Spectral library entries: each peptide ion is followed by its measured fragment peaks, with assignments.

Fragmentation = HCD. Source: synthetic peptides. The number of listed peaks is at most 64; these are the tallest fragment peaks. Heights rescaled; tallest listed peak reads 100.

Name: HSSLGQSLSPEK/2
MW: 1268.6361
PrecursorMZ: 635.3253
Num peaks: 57
110.071 20 imm. H
129.102 3 y1-H2O
130.086 1 y1-NH3
138.066 2
147.113 5 y1
156.077 1
179.048 2
180.077 1
197.104 2 a2
201.123 1 int(SL)
207.088 2 b2-H2O
225.098 25 b2
227.103 3 int(PE)
270.146 1
276.156 1 y2
294.120 1 b3-H2O
312.130 2 b3
355.199 2 y3-H2O
373.208 22 y3
407.203 2 b4-H2O
425.214 4 b4
460.240 9 y4
463.227 2
482.236 1 b5
534.747 2
573.324 1 y5
578.260 2
602.803 2
610.295 3 b6
611.311 3
617.316 11
620.321 1
625.805 2
626.320 100 p-H2O++
627.314 2
633.268 2
660.355 3 y6
679.313 1 b7-H2O
697.324 2 b7
699.354 1
747.352 1
788.415 1 y7
792.399 2 b8-H2O
810.410 4 b8
845.436 8 y8
879.431 5 b9-H2O
897.443 10 b9
910.422 1
925.458 1
958.520 4 y9
1027.552 1
1045.552 20 y10
1068.494 1
1114.570 1 y11-H2O
1123.537 4 b11
1132.586 18 y11
1142.565 2
Confidence in the match: high, 99%

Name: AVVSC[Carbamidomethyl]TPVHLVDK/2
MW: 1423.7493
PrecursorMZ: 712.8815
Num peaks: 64
110.071 4 imm. H
129.102 4 y1-H2O
143.118 33 a2
147.112 10 y1
171.113 64 b2
183.149 6
187.108 6 int(VS)
211.144 6
225.159 12
237.134 8 int(VH)
262.138 26 y2
270.181 29 b3
329.123 5
336.153 6
339.203 7 b4-H2O
357.214 18 b4
361.209 13 y3
400.165 8
422.261 4
464.248 28
474.293 14 y4
482.259 30
489.245 5
499.232 8 b5-H2O
517.241 8 b5
519.226 6
527.284 5
529.296 5
534.779 19 y9++
535.343 7
536.348 17
573.321 7
578.296 55 y10++
600.280 8 b6-H2O
611.353 15 y5
618.293 6 b6
618.826 12 y11-H2O++
627.828 88 y11++
637.390 7
658.372 10
677.363 7 y12++
703.876 23 p-H2O++
704.368 7 p-NH3++
715.366 9
798.429 4
807.471 100 y7
870.433 5
894.435 5
908.516 49 y8
932.870 5
942.495 5
951.476 11 b9
986.485 4
1064.556 13 b10
1068.552 42 y9
1126.696 7
1155.582 91 y10
1163.626 12 b11
1164.591 5
1213.484 7
1214.448 7
1254.650 41 y11
1278.672 6
1280.581 4
Confidence in the match: high, 99%

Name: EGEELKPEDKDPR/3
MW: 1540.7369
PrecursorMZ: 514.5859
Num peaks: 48
129.102 3
169.061 2 b2-H2O
175.119 2 y1
187.072 2 b2
241.082 2 int(EE-H2O)
242.185 1 int(LK)
244.129 1 int(DK)
254.162 1 y2-H2O
258.150 1 y4++
259.093 1 int(EE)
270.108 1
272.171 100 y2
298.103 4 b3-H2O
315.664 4 y5++
316.114 2 b3
359.156 3 int(DKD)
409.135 2
427.146 7 b4-H2O
428.711 2 y7++
445.155 1 b4
470.226 1 int(KPED)
471.572 1 y12+++
492.760 3 y8++
495.924 4
502.578 2
508.583 38 p-H2O+++
533.754 1
540.230 3 b5-H2O
549.302 2 y9++
558.238 1 b5
567.240 2
571.274 2
585.251 7 int(PEDKD)
598.323 1
613.821 2 y10++
617.782 8
626.788 70 b11-H2O++
635.793 33 b11++
678.343 2 y11++
695.334 1
706.853 2 y12++
713.346 5
826.431 3
856.413 2 y7
894.422 2 b8-H2O
955.469 2
1009.450 1 b9-H2O
1084.515 1
Confidence in the match: high, 99%